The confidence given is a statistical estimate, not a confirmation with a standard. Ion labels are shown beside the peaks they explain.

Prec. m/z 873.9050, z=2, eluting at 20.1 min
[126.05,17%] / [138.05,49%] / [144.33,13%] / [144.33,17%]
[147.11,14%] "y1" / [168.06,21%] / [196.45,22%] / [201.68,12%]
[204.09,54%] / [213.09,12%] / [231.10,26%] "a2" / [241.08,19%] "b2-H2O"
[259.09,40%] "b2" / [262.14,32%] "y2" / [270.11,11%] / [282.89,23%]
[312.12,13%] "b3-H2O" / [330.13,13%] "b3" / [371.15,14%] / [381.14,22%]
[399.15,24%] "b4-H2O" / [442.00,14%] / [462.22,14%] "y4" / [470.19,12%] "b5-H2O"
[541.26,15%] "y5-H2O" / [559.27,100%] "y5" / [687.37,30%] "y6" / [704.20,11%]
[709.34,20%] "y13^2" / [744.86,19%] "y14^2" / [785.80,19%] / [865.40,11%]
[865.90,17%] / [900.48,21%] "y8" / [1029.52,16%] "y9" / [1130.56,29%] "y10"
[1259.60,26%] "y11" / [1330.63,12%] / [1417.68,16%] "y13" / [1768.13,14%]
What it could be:
* EEASAETENVKPAEDK [99%]
Chemical formula: C71H115N19O32; Calculated monoisotopic mass: 1745.7956 Da; Precursor mass error: -0.1 ppm; Bond coverage: 11 of 15; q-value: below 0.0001; From protein: 2',3'-cyclic-nucleotide 3'-phosphodiesterase (cnp, A0A671XM69)

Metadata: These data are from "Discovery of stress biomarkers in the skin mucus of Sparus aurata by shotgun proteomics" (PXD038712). The sample analysed here came from Sparus aurata. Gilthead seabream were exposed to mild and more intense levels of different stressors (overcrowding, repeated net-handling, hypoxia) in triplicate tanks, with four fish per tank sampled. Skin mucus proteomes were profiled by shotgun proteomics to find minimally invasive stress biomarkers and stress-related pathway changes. Sample details: material: skin mucus; treatment: hypoxia. Digestion of the proteins employed trypsin. Spectrometer: Q Exactive.